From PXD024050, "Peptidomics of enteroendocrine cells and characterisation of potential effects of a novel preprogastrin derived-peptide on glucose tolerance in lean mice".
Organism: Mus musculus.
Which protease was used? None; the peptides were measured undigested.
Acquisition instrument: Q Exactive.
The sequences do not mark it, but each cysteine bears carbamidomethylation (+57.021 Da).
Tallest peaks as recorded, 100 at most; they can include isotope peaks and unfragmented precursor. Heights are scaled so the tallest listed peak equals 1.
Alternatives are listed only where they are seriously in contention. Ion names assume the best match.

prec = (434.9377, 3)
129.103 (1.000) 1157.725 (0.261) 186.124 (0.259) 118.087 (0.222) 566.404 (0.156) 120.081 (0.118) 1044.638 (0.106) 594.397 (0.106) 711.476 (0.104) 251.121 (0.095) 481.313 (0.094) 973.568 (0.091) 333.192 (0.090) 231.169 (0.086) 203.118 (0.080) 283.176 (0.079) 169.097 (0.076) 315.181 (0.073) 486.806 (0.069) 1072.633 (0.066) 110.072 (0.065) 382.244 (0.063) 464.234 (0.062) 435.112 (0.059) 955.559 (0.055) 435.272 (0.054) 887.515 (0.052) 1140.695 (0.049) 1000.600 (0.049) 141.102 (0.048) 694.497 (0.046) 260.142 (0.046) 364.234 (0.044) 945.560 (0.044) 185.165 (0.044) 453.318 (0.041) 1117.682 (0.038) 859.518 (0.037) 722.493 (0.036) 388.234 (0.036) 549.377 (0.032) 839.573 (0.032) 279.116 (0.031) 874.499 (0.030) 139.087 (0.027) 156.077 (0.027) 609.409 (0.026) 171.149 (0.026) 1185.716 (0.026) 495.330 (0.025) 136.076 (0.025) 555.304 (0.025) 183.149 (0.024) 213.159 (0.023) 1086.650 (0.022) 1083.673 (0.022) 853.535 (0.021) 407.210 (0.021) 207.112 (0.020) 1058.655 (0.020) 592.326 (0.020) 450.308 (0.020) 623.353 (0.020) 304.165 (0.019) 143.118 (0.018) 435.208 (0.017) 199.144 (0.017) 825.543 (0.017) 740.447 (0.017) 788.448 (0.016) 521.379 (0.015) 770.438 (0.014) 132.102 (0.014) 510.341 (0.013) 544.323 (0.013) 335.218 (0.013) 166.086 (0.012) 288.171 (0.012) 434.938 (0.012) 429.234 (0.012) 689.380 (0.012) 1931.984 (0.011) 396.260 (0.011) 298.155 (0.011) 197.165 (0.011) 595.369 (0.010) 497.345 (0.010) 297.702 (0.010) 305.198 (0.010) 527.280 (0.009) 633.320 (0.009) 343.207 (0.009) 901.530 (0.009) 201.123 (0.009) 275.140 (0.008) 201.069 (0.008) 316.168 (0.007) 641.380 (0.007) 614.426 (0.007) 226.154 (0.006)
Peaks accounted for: 118.087 y1 +V, 231.169 y2 +L, 614.426 y6, 711.476 y7 +P, 839.573 y8 +K, 1117.682 y10 +FM, 186.124 b2 +GK, 333.192 b3 +F, 464.234 b4 +M, 592.326 b5 +K, 689.380 b6 +P, 874.499 b8 +GK, 973.568 b9 +V, 1072.633 b10 +V, 1185.716 b11 +L, 213.159 y2-H2O, 169.097 b2-NH3, 315.181 b3-H2O, 316.168 b3-NH3, 429.234 b8-NH3++, 955.559 b9-H2O, 305.198 a3, 1044.638 a10, 1157.725 a11, 434.938 precursor+++, 283.176 internal-KPG, 382.244 internal-PGKV, 407.210 internal-KFM, 481.313 internal-PGKVV, 594.397 internal-PGKVVL, 120.081 Imm-F
Rank 1: GKFMKPGKVVLV 0.99
Protein match: Large ribosomal subunit protein eL27 (Rpl27, P61358)
Location: 2-13
Residues whose order the peaks leave open: G1-K2, G7-K8